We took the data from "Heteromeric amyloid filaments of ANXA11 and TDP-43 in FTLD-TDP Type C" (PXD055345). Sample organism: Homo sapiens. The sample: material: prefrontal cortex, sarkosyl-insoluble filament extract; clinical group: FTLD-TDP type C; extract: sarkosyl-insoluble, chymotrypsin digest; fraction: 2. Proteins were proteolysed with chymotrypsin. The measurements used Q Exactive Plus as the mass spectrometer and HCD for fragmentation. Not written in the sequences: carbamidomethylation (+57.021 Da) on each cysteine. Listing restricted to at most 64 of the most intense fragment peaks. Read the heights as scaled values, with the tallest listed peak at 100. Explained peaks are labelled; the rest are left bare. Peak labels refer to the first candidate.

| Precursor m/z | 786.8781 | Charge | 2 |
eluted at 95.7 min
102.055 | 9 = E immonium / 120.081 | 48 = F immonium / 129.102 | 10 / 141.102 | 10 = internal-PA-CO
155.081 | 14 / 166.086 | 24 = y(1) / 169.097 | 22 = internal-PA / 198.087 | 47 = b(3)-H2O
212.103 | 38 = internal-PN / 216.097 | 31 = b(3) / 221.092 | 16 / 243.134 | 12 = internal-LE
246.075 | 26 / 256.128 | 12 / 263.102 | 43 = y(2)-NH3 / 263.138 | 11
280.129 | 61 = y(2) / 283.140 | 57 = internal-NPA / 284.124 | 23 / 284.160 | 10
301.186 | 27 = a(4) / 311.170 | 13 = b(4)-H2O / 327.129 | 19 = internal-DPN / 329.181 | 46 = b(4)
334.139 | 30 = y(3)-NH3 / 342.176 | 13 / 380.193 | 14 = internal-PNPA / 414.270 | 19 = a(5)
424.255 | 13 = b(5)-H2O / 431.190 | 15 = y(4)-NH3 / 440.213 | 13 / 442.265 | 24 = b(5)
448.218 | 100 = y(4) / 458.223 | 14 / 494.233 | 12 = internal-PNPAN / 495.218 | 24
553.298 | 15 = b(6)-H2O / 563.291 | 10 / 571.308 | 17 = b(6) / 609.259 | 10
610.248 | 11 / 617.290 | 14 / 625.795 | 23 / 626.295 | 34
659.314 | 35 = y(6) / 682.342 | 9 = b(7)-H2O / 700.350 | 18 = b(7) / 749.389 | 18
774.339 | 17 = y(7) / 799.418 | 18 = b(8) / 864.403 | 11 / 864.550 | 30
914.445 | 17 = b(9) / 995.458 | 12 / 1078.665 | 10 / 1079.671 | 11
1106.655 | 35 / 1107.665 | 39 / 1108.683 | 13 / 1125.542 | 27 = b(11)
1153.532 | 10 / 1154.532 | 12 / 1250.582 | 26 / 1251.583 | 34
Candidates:
  GSALLEEVDPNPANF (prob. 99%)
Modified residues: none
Bonds covered: 10 of 14
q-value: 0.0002
Protein match: AP-2 complex subunit alpha-2 (AP2A2, O94973)
Protein positions: 874-888
Taxon: Homo sapiens
Precursor neutral mass: 1571.742 Da
Stretches of unproven order: G1-A3, P10-N11, P12-A13